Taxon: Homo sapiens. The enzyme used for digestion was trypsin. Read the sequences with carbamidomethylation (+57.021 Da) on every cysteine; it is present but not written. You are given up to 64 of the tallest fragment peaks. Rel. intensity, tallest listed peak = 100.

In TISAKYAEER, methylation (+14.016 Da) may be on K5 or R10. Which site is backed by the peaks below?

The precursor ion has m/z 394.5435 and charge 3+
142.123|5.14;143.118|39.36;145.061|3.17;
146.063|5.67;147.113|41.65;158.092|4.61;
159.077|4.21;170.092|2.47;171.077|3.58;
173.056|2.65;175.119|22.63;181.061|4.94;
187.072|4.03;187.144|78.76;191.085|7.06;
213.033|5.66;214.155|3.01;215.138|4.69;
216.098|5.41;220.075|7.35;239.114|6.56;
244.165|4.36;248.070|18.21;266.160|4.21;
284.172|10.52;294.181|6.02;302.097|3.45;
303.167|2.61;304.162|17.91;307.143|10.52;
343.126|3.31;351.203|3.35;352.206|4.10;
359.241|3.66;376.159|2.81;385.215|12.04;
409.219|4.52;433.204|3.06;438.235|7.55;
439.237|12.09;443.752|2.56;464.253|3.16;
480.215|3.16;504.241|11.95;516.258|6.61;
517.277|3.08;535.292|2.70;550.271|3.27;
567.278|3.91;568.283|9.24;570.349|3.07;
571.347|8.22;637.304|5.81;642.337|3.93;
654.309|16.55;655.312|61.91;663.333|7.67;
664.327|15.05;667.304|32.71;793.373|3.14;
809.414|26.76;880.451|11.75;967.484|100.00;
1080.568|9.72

It is on K5, making the peptide TISAK[Methyl]YAEER. Fits K5, not R10: y1 at 175.119, y2 at 304.162 and y5 at 667.304.

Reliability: 90%
Matched peaks: {"158.092": "y1-NH3", "159.077": "int. SA", "175.119": "y1", "187.144": "a2", "214.155": "int. AK[Methyl]", "215.138": "b2", "304.162": "y2", "433.204": "y3", "464.253": "int. SAK[Methyl]Y", "504.241": "y4", "667.304": "y5", "809.414": "y6", "880.451": "y7", "967.484": "y8", "1080.568": "y9"}